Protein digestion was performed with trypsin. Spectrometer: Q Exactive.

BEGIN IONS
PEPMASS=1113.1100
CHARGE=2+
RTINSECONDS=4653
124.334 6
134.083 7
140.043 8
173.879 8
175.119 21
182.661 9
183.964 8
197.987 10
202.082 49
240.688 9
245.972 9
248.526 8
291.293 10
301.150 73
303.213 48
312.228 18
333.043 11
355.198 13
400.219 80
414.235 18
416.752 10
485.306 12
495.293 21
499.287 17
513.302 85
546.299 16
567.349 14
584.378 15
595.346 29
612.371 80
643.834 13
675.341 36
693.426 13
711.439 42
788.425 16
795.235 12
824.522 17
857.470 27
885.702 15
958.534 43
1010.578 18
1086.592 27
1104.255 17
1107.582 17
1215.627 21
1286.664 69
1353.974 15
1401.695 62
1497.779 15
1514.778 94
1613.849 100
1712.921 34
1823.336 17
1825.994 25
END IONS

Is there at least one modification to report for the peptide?
No, there is none to report.

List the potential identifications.
SNVVLVVIDAEQGIIEQDKR [confident, 99%]

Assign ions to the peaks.
1613.849 y14, 1514.778 y13, 513.302 b5, 400.219 b4, 612.371 b6, 301.150 b3, 1286.664 y11, 1401.695 y12, 202.082 b2, 303.213 y2, 958.534 y8, 711.439 b7, 675.341 y5, 1712.921 y15, 595.346 b6-17, 1086.592 y9, 1825.994 y16, 1215.627 y10, 495.293 b5-18, 175.119 y1, 312.228 internal-VVL, 1010.578 b10, 824.522 b8, 546.299 y4, 788.425 y6, 584.378 a6, 693.426 b7-18, 643.834 y11^2, 485.306 a5

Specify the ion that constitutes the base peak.
The signal at m/z 1613.849 corresponds to y14, namely the last 14 residues (VIDAEQGIIEQDKR), charge 1+.